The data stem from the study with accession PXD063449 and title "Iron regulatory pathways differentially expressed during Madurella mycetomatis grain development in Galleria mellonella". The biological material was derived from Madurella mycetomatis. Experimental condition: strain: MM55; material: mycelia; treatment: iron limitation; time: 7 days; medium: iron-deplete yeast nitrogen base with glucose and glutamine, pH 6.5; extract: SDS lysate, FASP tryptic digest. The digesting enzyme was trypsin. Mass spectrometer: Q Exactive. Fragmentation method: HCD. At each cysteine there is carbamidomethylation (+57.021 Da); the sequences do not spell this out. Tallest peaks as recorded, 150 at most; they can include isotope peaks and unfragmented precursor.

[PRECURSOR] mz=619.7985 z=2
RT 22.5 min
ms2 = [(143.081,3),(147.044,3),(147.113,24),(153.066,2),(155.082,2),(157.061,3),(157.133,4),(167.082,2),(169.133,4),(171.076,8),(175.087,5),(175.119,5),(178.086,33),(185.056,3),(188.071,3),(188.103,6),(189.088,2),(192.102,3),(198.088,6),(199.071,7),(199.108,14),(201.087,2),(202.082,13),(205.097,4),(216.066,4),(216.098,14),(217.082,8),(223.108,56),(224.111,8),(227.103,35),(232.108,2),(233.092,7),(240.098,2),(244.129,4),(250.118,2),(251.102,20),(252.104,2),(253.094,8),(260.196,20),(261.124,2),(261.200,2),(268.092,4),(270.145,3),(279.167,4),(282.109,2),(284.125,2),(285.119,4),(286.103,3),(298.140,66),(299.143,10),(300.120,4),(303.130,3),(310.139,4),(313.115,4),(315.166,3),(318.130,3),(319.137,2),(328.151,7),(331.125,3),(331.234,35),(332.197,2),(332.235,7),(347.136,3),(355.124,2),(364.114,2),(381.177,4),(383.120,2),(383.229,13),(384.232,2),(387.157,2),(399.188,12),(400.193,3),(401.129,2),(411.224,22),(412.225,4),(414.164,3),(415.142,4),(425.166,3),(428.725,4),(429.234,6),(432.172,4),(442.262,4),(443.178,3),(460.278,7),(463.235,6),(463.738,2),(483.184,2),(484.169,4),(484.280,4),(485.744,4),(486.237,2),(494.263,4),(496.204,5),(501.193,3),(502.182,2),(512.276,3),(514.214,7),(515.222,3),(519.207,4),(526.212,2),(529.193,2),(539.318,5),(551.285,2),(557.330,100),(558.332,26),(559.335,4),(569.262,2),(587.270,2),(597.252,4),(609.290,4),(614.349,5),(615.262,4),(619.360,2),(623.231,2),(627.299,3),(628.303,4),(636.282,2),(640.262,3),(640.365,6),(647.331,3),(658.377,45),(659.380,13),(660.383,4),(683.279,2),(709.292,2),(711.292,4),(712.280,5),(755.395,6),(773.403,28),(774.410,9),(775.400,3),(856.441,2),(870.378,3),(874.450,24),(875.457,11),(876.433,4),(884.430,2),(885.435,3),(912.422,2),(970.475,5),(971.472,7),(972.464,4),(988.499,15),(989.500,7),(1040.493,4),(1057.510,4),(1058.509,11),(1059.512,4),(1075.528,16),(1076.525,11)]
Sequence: YSNTDTPEALK
Reliability: 99%
Formula: C53H83N13O21
Theoretical neutral mass: 1237.5826 Da
Error: -0.2 ppm
Backbone bonds with an ion: 10 of 10
Protein match: Elongation factor 1-gamma 1 (MMYC01_204766, A0A175W7C5)
Species: Madurella mycetomatis
Measured neutral mass: 1237.582 Da
What each peak is:
m/z 557.330: y5
m/z 298.140: int PEA
m/z 223.108: a2
m/z 658.377: y6
m/z 227.103: int PE
m/z 331.234: y3
m/z 773.403: y7
m/z 558.332: y5 M+1
m/z 874.450: y8
m/z 147.113: y1
m/z 411.224: int PEAL
m/z 251.102: b2
m/z 260.196: y2
m/z 1075.528: y10
m/z 988.499: y9
m/z 199.108: int TP
m/z 216.098: int NT
m/z 659.380: y6 M+1
m/z 202.082: int SN
m/z 399.188: int TPEA
m/z 1076.525: y10 M+1
m/z 875.457: y8 M+1
m/z 1058.509: y10-NH3
m/z 299.143: int PEA M+1
m/z 774.410: y7 M+1
m/z 217.082: int TD
m/z 224.111: a2 M+1
m/z 332.235: y3 M+1
m/z 971.472: y9-NH3
m/z 460.278: y4
m/z 989.500: y9 M+1
m/z 199.071: int TD-H2O
m/z 233.092: b2-H2O
m/z 328.151: int TPE
m/z 188.103: int NT-CO
m/z 198.088: int NT-H2O
m/z 640.365: y6-H2O
m/z 755.395: y7-H2O
m/z 539.318: y5-H2O
m/z 970.475: y9-H2O
m/z 1059.512: y10-NH3 M+1
m/z 432.172: int NTDT
m/z 1057.510: y10-H2O
m/z 300.120: int TDT-H2O
m/z 279.167: y5^2
m/z 412.225: int PEAL M+1
m/z 559.335: y5 M+2
m/z 310.139: int TPE-H2O
m/z 442.262: y4-H2O
m/z 313.115: int NTD-H2O
m/z 285.119: int SNT-H2O
m/z 428.725: y8-H2O^2
m/z 660.383: y6 M+2
m/z 485.744: y9-H2O^2
m/z 303.130: int SNT
m/z 443.178: int DTPE
m/z 331.125: int NTD
m/z 318.130: int TDT
m/z 400.193: int TPEA M+1
m/z 347.136: b3-H2O
m/z 261.200: y2 M+1
m/z 486.237: y9-NH3^2
m/z 252.104: b2 M+1
m/z 856.441: y8-H2O
m/z 189.088: int TD-CO
m/z 201.087: int EA